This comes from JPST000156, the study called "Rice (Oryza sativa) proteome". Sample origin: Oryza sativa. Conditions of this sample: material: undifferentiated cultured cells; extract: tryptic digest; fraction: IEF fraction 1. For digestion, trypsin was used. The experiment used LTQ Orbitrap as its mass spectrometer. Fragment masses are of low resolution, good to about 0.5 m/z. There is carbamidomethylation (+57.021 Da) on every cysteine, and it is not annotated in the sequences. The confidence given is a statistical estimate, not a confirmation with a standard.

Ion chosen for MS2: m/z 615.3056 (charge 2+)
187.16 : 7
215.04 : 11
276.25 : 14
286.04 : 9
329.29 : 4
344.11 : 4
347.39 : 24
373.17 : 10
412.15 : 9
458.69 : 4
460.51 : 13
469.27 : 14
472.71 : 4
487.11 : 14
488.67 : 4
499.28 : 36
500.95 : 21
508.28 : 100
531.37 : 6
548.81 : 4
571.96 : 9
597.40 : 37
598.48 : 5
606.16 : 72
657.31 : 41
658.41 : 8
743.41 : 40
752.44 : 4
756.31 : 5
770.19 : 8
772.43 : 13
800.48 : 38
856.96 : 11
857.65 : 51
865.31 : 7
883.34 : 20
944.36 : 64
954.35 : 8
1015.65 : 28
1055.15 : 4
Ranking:
  DVASGGPDALATR - very strong, 99%
Calculated mass: 1228.6048 Da
Precursor mass error: -6.6 ppm
Cleavages seen: 9 of 12
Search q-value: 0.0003
Protein's organism: Oryza sativa
Neutral mass: 1228.597 Da
Peak annotations: 187.16 is a2 | 215.04 is b2 | 276.25 is y2 | 286.04 is b3 | 329.29 is y3-H2O | 347.39 is y3 | 373.17 is b4 | 412.15 is b5-H2O | 460.51 is y4 | 469.27 is b6-H2O | 472.71 is y10++ | 487.11 is b6 | 508.28 is y11++ | 531.37 is y5 | 548.81 is y12-H2O++ | 606.16 is p-H2O++ | 743.41 is y7 | 752.44 is b9-H2O | 770.19 is b9 | 800.48 is y8 | 857.65 is y9 | 865.31 is b10-H2O | 883.34 is b10 | 944.36 is y10 | 954.35 is b11 | 1015.65 is y11